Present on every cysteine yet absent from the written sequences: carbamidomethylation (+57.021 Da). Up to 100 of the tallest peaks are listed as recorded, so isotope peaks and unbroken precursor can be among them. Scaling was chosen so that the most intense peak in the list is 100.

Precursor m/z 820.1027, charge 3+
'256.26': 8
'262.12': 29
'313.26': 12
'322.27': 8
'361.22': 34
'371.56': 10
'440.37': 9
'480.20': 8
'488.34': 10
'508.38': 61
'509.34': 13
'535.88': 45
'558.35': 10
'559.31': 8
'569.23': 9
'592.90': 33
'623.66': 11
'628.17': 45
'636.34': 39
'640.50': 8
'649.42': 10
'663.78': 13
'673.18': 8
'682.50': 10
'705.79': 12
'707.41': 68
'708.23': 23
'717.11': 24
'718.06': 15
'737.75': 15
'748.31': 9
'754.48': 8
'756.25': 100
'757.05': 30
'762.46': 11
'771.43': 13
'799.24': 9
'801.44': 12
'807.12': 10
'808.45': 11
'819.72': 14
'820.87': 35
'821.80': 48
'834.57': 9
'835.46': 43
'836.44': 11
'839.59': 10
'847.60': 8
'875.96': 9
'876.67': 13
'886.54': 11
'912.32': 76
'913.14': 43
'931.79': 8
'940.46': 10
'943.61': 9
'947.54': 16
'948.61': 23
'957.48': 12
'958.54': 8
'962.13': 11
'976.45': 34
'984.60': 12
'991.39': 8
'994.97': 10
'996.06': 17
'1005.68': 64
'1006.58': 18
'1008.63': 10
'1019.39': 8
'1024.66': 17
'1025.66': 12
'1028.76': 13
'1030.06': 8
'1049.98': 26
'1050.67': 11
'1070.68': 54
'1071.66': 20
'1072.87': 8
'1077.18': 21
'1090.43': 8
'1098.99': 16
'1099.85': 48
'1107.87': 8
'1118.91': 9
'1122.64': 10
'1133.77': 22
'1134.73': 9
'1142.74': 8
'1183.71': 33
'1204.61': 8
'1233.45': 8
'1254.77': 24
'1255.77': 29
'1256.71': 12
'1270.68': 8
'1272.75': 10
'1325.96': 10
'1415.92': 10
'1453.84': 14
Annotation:
m/z 262.12: y2 +SR
m/z 361.22: y3 +V
m/z 508.38: y4 +F
m/z 636.34: y5 +Q
m/z 707.41: y6 +A
m/z 835.46: y7 +Q
m/z 948.61: y8 +L
m/z 1005.68: y9 +G
m/z 1204.61: y11 +AQ
m/z 1107.87: y21^2
m/z 886.54: b8
m/z 957.48: b9 +A
m/z 1070.68: b10 +I
m/z 1183.71: b11 +L
m/z 1254.77: b12 +A
m/z 628.17: b12^2
m/z 663.78: b13^2 +A
m/z 1453.84: b14 +Q
m/z 756.25: b15^2 +G
m/z 876.67: b17^2 +LQ
m/z 912.32: b18^2 +A
m/z 976.45: b19^2 +Q
m/z 1142.74: b22^2 +FVS
m/z 569.23: b5-18
m/z 940.46: b9-17
m/z 1133.77: y10 or b22-18^2
m/z 509.34: y4 13C
m/z 708.23: y6 13C
m/z 836.44: y7 13C
m/z 958.54: b9 13C
m/z 1006.58: y9 13C
m/z 1071.66: b10 13C
Peptide: FPPMNVAEAILAAQGLQAQFVSR [0.99]
Modifications: none
Formula: C111H176N30O31S
Calculated monoisotopic mass: 2457.2838 Da
Precursor error: +1.0 ppm
Matched intensity: 49%
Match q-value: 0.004
From protein: Uncharacterized protein (Tb05.45E22.350, Q57Z41)
Position in protein: 229-251
Organism: Trypanosoma brucei
Precursor neutral mass: 2457.286 Da
Stretches of unproven order: F1-P2, P3-E8

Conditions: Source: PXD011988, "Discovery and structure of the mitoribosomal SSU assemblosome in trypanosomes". Sample organism: Trypanosoma brucei brucei TREU927. Recorded for this sample: strain: TREU927; material: affinity-purified mitoribosomal small subunit assembly intermediate. The proteins were cleaved with trypsin. Acquisition instrument: LTQ Orbitrap Elite. Fragments were measured at unit resolution, so match them within 0.5 m/z.